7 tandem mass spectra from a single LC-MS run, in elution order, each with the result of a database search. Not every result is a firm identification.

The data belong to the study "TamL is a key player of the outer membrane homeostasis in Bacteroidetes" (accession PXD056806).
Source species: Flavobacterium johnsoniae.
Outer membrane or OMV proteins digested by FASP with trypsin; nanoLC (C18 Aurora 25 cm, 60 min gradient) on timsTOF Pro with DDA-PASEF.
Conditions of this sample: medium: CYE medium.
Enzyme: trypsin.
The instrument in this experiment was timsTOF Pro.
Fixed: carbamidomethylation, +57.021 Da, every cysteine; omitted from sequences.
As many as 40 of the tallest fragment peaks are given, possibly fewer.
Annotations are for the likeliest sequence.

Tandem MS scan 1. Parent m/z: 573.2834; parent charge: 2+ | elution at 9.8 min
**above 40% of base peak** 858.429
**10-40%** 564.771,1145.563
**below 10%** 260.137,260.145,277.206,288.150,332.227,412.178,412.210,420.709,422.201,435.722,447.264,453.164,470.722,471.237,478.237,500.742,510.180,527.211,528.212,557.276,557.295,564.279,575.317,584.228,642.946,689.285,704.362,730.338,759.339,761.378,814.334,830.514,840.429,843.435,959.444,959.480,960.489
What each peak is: 260.137 a2, 332.227 y3, 420.709 y8-H2O^2, 447.264 y4, 471.237 y9-H2O^2, 527.211 PGEQN(deam) internal, 564.279 precursor-H2O^2, 564.771 precursor-NH3^2, 575.317 y5, 584.228 PGEQN(deam)G internal, 704.362 y6, 761.378 y7, 814.334 b7, 840.429 y8-H2O, 858.429 y8, 959.480 y9, 1145.563 precursor
Candidate: WTPGEQN(deam)GKK
Certainty: 0.95
Competing matches: n/a
Elemental formula: C50H76N14O17; Monoisotopic mass: 1144.5513 Da; Matched intensity: 77%; Precursor neutral mass: 1144.552 Da

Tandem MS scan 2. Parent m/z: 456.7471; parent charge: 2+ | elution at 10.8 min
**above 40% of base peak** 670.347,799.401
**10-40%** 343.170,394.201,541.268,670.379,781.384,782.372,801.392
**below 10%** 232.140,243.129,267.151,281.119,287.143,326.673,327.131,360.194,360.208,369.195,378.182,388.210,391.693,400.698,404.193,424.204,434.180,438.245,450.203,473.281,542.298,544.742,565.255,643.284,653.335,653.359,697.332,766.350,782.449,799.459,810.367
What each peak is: 232.140 y2, 243.129 b2, 326.673 y6-H2O^2, 343.170 y3-NH3, 360.194 y3, 391.693 y7-NH3^2, 473.281 y4, 542.298 y5, 653.335 y6-NH3, 670.347 y6, 781.384 y7-H2O, 782.372 y7-NH3, 799.401 y7
Candidate: IEQS(-h2o)LQGR
Certainty: 0.90
Competing matches: n/a
Elemental formula: C38H65N13O13; Monoisotopic mass: 911.4825 Da; Matched intensity: 66%; Precursor neutral mass: 911.480 Da

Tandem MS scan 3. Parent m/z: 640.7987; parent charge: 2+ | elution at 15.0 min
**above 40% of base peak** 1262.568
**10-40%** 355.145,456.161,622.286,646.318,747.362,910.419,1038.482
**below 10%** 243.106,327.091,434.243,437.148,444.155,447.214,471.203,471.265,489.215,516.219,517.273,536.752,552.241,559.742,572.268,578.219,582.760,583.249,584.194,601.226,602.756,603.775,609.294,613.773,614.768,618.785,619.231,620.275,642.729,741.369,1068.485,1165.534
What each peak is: 243.106 b2, 516.219 b4-H2O, 517.273 y4, 646.318 y5, 747.362 y6, 910.419 y7, 1038.482 y8
Candidate: QNQYTEDNIR
Certainty: 0.99
Competing matches: n/a
Elemental formula: C52H81N17O21; Monoisotopic mass: 1279.5793 Da; Matched intensity: 26%; Precursor neutral mass: 1279.583 Da

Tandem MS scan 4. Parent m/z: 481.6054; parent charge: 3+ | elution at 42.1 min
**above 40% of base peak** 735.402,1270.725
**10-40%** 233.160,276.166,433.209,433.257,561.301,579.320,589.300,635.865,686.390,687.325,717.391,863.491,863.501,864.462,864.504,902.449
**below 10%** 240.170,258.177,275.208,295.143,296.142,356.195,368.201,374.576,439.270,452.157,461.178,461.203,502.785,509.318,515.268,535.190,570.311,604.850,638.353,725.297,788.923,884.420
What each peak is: 275.208 y2, 295.143 FF internal, 461.203 PEAY internal, 570.311 y9-H2O^2, 579.320 y9^2, 589.300 PEAYK internal, 635.865 y10^2, 638.353 y5, 686.390 y11^2, 717.391 y6-H2O, 735.402 y6, 863.501 y7, 1270.725 y10
Candidate: ATLFFKPEAYKK
Certainty: 0.99
Competing matches: n/a
Elemental formula: C71H107N15O17; Monoisotopic mass: 1441.7969 Da; Matched intensity: 53%; Precursor neutral mass: 1441.794 Da

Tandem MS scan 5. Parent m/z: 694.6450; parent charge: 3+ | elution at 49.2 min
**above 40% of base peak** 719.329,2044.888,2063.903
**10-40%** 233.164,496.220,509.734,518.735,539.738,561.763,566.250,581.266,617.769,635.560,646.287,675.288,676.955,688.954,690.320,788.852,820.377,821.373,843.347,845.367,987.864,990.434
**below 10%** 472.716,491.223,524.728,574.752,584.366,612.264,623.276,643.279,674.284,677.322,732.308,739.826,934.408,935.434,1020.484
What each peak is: 491.223 y4, 509.734 y9-NH3^2, 566.250 b11-NH3^2, 574.752 b11^2, 688.954 precursor-NH3^3, 719.329 y6, 820.377 y7, 843.347 b8, 934.408 y8, 990.434 b9
Candidate: N(deam)GGRNDDLFGTNTDLNDSR
Certainty: 0.80
Competing matches: NGGRN(deam)DDLFGTNTDLNDSR - 0.05; anything else - 0.15
Localization is not certain.
Precursor neutral mass: 2080.913 Da

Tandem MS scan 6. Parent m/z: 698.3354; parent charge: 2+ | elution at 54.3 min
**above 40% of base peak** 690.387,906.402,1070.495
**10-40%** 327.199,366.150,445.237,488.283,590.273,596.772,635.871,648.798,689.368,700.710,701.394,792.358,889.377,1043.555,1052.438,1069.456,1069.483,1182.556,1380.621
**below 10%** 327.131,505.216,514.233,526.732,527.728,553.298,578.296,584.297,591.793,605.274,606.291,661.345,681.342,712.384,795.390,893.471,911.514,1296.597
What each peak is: 327.199 b3, 526.732 y8-NH3^2, 590.273 y4, 648.798 y10^2, 792.358 y6, 889.377 y7-NH3, 906.402 y7, 1052.438 y8-NH3, 1069.483 y8, 1182.556 y9, 1296.597 y10
Candidate: VNLYNTTWNDR
Certainty: 0.99
Competing matches: n/a
Elemental formula: C61H90N18O20; Monoisotopic mass: 1394.6579 Da; Matched intensity: 38%; Precursor neutral mass: 1394.656 Da

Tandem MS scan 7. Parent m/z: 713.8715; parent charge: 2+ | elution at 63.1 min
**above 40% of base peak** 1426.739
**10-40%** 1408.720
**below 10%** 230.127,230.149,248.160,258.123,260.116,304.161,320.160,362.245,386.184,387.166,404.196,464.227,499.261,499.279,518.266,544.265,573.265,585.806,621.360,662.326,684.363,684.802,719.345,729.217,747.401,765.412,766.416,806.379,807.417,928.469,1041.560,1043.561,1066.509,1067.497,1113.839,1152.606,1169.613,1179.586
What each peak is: nothing assigned
Candidate: none found
Precursor neutral mass: 1425.728 Da